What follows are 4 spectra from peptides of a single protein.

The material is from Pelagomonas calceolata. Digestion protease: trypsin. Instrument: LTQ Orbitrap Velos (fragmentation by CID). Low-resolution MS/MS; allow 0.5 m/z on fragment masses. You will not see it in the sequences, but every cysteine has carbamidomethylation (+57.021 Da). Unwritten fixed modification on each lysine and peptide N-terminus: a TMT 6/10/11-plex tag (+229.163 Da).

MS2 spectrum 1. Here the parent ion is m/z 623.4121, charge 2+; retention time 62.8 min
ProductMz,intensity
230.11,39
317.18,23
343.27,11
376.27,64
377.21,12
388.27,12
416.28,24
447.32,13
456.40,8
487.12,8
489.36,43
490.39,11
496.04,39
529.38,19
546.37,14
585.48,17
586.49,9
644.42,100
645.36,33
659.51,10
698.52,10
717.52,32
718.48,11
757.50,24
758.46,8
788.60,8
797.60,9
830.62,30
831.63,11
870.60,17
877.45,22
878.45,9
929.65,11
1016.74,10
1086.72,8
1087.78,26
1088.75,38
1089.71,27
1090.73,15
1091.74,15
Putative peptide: SVLDILK (prob. 99%)
Annotated peaks:
  376.27 y1
  489.36 y2
  717.52 y4
  830.62 y5
  929.65 y6
  317.18 b1
  416.28 b2
  529.38 b3
  644.42 b4
  757.50 b5
  870.60 b6
  585.48 y3-NH3
  456.40 y6-H2O++
  388.27 a2
  377.21 y1 M+1
  490.39 y2 M+1
  645.36 b4 M+1
  718.48 y4 M+1
  758.46 b5 M+1
  831.63 y5 M+1

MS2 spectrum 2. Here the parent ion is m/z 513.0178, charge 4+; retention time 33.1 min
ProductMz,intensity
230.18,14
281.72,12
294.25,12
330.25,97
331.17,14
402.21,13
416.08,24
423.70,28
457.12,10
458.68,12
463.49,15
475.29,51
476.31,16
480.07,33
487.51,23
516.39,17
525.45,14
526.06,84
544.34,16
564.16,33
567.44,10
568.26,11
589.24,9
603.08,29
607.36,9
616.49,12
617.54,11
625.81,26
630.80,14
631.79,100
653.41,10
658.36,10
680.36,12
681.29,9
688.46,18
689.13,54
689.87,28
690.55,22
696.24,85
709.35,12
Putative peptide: GRTDGEADAKDNWR (prob. 99%)
Annotated peaks:
  475.29 y3
  567.44 y7++
  603.08 y8++
  696.24 y10++
  544.34 b3
  330.25 b4++
  526.06 b11+++
  516.39 b8++ or a3
  476.31 y3 M+1

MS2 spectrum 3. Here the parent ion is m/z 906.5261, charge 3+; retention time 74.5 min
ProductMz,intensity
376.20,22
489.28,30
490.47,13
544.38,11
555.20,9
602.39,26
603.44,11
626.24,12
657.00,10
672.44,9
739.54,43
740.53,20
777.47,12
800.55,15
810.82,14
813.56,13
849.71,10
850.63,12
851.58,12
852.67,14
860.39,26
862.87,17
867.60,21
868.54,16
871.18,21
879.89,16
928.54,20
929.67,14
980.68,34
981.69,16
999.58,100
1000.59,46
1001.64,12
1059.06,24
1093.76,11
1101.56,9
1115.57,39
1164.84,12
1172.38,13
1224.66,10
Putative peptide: NISQQQAPQSLEAIIQHLLK (prob. 99%)
Annotated peaks:
  376.20 y1
  489.28 y2
  602.39 y3
  739.54 y4
  867.60 y5
  980.68 y6
  1093.76 y7
  1164.84 y8
  544.38 b3
  672.44 b4
  800.55 b5
  928.54 b6
  999.58 b7
  1224.66 b9
  777.47 b12++
  1059.06 b17++
  1115.57 b18++
  860.39 y13++ or b14-H2O++
  490.47 y2 M+1
  603.44 y3 M+1
  740.53 y4 M+1
  929.67 b6 M+1
  981.69 y6 M+1
  1000.59 b7 M+1

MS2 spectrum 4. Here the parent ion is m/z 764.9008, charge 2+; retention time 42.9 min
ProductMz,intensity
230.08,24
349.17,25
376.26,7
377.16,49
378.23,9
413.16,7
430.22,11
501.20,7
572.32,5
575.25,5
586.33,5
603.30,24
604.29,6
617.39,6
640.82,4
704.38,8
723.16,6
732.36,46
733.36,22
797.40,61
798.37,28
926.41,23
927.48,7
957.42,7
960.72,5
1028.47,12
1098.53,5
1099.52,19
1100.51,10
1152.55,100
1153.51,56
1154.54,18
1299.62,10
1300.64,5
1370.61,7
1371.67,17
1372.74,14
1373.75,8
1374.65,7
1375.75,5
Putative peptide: FPEEPQAAPASR (prob. 99%)
Annotated peaks:
  430.22 y4
  501.20 y5
  572.32 y6
  797.40 y8
  926.41 y9
  1152.55 y11
  377.16 b1
  603.30 b3
  732.36 b4
  957.42 b6
  1028.47 b7
  1099.52 b8
  413.16 y4-NH3
  586.33 b3-NH3
  349.17 a1
  575.25 a3
  704.38 a4
  378.23 b1 M+1
  604.29 b3 M+1
  733.36 b4 M+1
  798.37 y8 M+1
  927.48 y9 M+1
  1100.51 b8 M+1
  1153.51 y11 M+1

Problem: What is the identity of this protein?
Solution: Eukaryotic translation initiation factor 3 subunit A (PCAL00307_LOCUS6359, A0A7S3ZQV0).

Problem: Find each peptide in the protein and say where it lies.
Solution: NISQQQAPQSLEAIIQHLLK (77-96), SVLDILK (164-170), FPEEPQAAPASR (519-530), GRTDGEADAKDNWR (1085-1098).

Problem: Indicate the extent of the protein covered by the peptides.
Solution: The protein has 1103 residues and they cover 53 of them (5%).